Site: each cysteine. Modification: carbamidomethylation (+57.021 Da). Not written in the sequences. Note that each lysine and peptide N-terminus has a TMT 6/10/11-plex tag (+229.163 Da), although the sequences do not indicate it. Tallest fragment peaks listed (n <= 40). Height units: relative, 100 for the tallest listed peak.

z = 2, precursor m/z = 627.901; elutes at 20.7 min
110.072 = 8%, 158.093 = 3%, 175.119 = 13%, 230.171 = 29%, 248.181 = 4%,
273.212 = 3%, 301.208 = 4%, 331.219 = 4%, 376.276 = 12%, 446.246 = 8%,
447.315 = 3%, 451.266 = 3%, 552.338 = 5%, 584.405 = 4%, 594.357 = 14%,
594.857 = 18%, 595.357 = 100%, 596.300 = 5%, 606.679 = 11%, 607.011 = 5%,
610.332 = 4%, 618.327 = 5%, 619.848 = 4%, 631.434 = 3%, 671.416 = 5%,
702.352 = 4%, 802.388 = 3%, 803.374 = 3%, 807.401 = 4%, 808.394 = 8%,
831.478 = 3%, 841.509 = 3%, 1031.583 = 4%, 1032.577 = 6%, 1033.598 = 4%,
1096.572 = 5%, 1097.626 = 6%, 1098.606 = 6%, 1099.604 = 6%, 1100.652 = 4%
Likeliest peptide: ALGISHAK (fairly confident)
Modified residues: only the fixed ones
Intensity explained: 19%
Cleavages seen: 5 of 7
Protein: ATP-dependent RNA helicase DHX30 (Dhx30, Q5BJS0)
Protein positions: 64-71
Measured neutral mass: 1253.787 Da
Order not shown by the fragments: G3-I4, S5-H6
Interpreted peaks: 230.171 = whole tag | 376.276 = y1 | 110.072 = H immonium | 301.208 = b1 | 584.405 = b4 | 841.509 = y6 | 273.212 = a1 | 447.315 = y2

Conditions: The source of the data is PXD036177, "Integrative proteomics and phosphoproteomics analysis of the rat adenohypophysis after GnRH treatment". The analysed material came from Rattus norvegicus. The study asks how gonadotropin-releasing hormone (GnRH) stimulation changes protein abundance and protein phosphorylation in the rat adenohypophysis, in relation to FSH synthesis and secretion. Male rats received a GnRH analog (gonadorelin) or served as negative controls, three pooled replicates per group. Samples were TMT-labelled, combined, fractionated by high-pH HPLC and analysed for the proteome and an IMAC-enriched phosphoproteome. Conditions of this sample: material: adenohypophysis; multiplexed conditions: negative control and GnRH (gonadorelin) treated. Proteolysis: trypsin. Instrument: Q Exactive HF; fragmentation: HCD.